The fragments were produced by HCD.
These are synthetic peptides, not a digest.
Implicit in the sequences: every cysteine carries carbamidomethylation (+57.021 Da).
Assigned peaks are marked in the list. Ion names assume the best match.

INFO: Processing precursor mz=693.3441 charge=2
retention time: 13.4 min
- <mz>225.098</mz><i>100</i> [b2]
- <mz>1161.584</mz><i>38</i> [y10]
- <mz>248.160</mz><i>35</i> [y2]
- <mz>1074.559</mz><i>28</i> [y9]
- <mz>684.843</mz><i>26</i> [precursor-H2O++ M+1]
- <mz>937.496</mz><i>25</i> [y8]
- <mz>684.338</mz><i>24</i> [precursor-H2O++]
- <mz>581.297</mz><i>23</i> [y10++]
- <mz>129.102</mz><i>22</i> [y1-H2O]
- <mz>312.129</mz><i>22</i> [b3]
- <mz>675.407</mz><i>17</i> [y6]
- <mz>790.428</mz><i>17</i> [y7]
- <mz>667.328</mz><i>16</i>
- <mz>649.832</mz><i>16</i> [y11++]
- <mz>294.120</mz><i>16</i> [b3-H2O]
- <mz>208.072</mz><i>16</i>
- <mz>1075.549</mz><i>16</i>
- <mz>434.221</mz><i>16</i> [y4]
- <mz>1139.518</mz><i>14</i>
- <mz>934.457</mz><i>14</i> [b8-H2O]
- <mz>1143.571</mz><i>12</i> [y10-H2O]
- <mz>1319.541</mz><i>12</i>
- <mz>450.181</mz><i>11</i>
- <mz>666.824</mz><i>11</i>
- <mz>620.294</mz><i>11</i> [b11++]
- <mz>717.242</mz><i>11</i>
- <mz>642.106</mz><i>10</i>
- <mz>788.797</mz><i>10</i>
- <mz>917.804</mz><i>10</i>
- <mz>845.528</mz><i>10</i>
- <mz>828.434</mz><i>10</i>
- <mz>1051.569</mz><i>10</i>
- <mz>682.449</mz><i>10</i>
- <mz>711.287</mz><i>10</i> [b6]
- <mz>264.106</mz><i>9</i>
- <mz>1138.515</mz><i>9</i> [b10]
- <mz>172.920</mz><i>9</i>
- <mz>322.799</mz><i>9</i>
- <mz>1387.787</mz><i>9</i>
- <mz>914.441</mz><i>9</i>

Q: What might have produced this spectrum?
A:
#1 SHSHFDKLGETK (0.99)

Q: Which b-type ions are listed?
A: b2, b3, b6, b10 and b11.

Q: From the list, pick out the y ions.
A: y2, y4, y6, y7, y8, y9, y10 and y11.

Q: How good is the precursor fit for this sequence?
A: The error is +0.1 ppm, given a calculated m/z of 693.3440.

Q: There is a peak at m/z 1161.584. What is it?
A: The annotation at m/z 1161.584 is y10, which stands for the last 10 residues (SHFDKLGETK), charge 1+.